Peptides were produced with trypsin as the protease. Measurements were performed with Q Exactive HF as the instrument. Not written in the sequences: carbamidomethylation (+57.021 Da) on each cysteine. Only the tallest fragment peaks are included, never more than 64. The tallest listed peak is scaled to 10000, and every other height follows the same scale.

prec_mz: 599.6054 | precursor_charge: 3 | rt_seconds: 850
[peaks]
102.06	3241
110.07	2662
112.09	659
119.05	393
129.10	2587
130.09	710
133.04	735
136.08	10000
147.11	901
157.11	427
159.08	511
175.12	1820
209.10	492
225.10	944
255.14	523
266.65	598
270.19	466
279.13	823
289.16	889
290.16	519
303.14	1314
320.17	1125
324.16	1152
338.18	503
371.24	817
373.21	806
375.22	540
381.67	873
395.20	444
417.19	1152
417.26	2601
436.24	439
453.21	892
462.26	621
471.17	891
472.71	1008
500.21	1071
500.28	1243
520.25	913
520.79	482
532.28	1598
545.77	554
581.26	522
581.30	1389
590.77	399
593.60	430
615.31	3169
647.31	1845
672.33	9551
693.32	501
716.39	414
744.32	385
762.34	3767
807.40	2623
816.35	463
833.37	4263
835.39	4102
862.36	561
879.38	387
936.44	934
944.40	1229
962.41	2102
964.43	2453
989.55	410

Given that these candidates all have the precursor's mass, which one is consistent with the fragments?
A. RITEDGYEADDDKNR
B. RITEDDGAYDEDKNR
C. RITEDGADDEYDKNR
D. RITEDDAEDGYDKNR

Chosen: A (RITEDGYEADDDKNR). The b and y ion matches total 19 for A, 9 for B, 10 for C and 9 for D.

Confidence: confident, 99%
Peak labels: 102.06 imm E, 112.09 imm R-NH3, 136.08 imm Y, 157.11 y(1)-H2O+, 175.12 y(1)+, 266.65 y(4)++, 270.19 b(2)+, 289.16 y(2)+, 324.16 y(5)++, 371.24 b(3)+, 381.67 y(6)++, 417.19 y(7)++, 417.26 y(3)+, 472.71 y(8)-H2O++, 500.28 b(4)+, 532.28 y(4)+, 593.60 prec-H2O+++, 615.31 b(5)+, 647.31 y(5)+, 672.33 b(6)+, 744.32 y(6)-H2O+, 762.34 y(6)+, 807.40 a(7)+, 816.35 y(7)-NH3+, 833.37 y(7)+, 835.39 b(7)+, 936.44 a(8)+, 944.40 y(8)-H2O+, 962.41 y(8)+, 964.43 b(8)+